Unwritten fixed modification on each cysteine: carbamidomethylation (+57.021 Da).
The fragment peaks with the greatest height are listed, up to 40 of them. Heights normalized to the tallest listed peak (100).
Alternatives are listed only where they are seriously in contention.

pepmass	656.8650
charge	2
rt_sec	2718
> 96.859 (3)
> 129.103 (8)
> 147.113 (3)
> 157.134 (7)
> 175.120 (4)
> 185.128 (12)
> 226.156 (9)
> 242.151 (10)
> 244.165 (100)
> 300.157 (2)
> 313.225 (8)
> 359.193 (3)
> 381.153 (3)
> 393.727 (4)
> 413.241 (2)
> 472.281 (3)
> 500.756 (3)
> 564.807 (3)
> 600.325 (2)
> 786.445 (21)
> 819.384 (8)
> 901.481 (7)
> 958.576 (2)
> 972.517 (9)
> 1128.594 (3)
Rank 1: LAGVADPEEKRK 0.99
Elemental formula: C56H97N17O19 | Precursor error: +0.6 ppm | Explained intensity: 37% | Bonds covered: 7 of 11 | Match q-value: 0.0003 | Observed mass: 1311.715 Da | Order not fixed by the main ion series: P7-R11
Interpreted peaks:
147.11	y1+
786.45	y6+
393.73	y6++
901.48	y7+
972.52	y8+
1128.59	y10+
564.81	y10++
600.33	y11++
185.13	b2+
242.15	b3+
129.10	y1-H2O+
157.13	a2+

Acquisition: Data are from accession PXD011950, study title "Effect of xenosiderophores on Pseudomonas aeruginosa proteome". Derived from Pseudomonas aeruginosa PAO1. Digested with trypsin. The spectra were recorded on Q Exactive.